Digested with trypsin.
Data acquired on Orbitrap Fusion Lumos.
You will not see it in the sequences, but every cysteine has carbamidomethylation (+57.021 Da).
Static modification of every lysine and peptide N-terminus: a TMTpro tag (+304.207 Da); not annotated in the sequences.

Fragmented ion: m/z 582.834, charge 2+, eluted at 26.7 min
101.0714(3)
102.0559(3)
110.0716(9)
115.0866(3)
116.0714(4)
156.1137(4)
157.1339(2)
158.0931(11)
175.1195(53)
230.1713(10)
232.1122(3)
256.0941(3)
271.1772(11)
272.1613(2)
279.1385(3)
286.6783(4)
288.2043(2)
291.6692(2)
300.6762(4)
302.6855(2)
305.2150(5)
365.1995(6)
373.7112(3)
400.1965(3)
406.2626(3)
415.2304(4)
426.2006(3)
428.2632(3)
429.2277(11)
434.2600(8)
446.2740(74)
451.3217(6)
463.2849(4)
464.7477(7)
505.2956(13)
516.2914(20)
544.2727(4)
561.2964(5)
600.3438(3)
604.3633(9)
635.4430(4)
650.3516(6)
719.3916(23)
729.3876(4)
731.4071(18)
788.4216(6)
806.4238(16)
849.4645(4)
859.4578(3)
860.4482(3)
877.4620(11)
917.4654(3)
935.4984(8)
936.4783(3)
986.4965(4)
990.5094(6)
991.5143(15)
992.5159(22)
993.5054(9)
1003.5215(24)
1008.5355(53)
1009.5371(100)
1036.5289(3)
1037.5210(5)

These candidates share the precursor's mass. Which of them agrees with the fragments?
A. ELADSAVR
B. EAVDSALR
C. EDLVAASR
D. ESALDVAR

It is B, EAVDSALR.

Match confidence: almost certain, 99%
Marked peaks:
102.06,imm E
158.09,y1-NH3
175.12,y1
271.18,y2-NH3
272.16,internal SAL
288.20,y2
305.22,tag ion
406.26,a1
428.26,y4-H2O
434.26,b1
446.27,y4
505.30,b2
544.27,y5-NH3
561.30,y5
604.36,b3
719.39,b4
731.41,y7
806.42,b5
849.46,a6
859.46,b6-H2O
877.46,b6